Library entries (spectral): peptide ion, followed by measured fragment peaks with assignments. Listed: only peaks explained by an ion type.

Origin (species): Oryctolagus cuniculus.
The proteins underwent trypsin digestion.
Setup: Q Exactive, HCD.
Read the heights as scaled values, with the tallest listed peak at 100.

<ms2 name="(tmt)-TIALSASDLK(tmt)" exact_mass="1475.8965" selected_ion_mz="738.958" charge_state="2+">
<MZ>230.170 303.222 331.218 376.275 416.309 444.304 489.360 515.339 628.421 786.492 849.489 1033.603</MZ>
<rel_int>100 24 42 31 19 32 74 45 26 16 33 23</rel_int>
<assignment>"intact tag" "a1" "b1" "y1" "a2" "b2" "y2" "b3" "b4" "b6" "y6" "y8"</assignment>
</ms2>
Reliability: near certain

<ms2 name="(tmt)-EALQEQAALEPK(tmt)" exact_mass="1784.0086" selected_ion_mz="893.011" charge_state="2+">
<MZ>230.170 359.212 430.249 473.328 543.334 602.369 671.389 800.435 928.484 1070.562</MZ>
<rel_int>35 37 22 100 11 16 22 13 25 20</rel_int>
<assignment>"intact tag" "b1" "b2" "y2" "b3" "y3" "b4" "b5" "b6" "b8"</assignment>
</ms2>
Reliability: near certain

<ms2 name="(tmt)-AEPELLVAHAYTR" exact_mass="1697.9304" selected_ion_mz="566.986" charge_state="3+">
<MZ>110.072 136.076 175.119 181.108 209.103 230.170 301.207 324.166 430.250 510.267 628.348 647.324 656.345 718.362 769.430 817.429</MZ>
<rel_int>100 21 32 25 45 16 15 38 83 27 18 48 97 54 77 18</rel_int>
<assignment>"Imm-H" "Imm-Y" "y1" "int(AH-CO)" "int(AH)" "intact tag" "b1" "y5^2" "b2" "y4" "a4" "y5" "b4" "y6" "b5" "y7"</assignment>
</ms2>
Reliability: near certain

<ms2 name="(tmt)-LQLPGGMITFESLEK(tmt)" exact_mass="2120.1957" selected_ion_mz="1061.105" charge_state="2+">
<MZ>120.081 155.081 212.103 230.170 315.259 343.142 343.254 376.275 443.317 456.228 471.312 505.317 556.401 584.396 618.400 705.433 738.470 769.412 795.491 834.473 889.983 926.531 981.544 1039.619 1082.585 1195.667 1383.729 1416.765 1440.757 1537.810</MZ>
<rel_int>3 3 6 82 23 9 43 26 13 7 100 11 20 41 8 17 3 2 4 8 3 7 8 4 5 6 4 4 4 26</rel_int>
<assignment>"Imm-F" "int(PG)" "int(PGG)" "intact tag" "a1" "int(PGGM)" "b1" "y1" "a2" "int(PGGMI)" "b2" "y2" "a3" "b3" "y3" "y4" "b5" "y12^2" "b6" "y5" "y14^2" "b7" "y6" "b8" "y7" "y8" "y10" "b11" "y11" "y12"</assignment>
</ms2>
Reliability: near certain